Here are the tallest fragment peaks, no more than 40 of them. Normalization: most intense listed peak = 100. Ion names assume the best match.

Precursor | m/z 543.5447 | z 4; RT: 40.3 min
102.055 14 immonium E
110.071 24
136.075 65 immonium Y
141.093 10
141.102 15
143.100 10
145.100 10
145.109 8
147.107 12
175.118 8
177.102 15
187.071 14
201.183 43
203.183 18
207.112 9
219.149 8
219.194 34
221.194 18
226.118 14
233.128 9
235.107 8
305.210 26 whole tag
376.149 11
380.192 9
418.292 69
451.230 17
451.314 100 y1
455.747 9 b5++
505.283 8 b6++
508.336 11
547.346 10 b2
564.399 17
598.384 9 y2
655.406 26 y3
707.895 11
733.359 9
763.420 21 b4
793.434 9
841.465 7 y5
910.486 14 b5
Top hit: K(+304.21)NTDFVAYSGEGFK(+304.21)
Confidence in the match: 90%
Not ruled out: (+304.21)-KNTDFVAYSGEGFK(+304.21) (5%)
The fragments leave the site open.
Modified residues: an iTRAQ 8-plex tag on K1 and an iTRAQ 8-plex tag on K14
Formula: C85[13C]14H151N23[15N]2O29
Error: -1.1 ppm
Bonds covered: 8 of 13
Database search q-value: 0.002
Observed mass: 2170.150 Da

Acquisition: Organism(s): Triticum aestivum. Flag leaf protein extracted in SDS buffer, chloroform/methanol precipitated, trypsin digested, reduced/alkylated (TCEP/MMTS), iTRAQ 8-plex labelled and pooled; high-pH C18 fractionation into 12 fractions; nanoLC C18 on Q Exactive HF, data-dependent MS/MS. Sample details: strain: near-isogenic line pair qDSI.4B.1-8; material: flag leaf; time: 7 days after anthesis; fraction: 8. The digest was prepared with trypsin. MS/MS acquired on Q Exactive HF.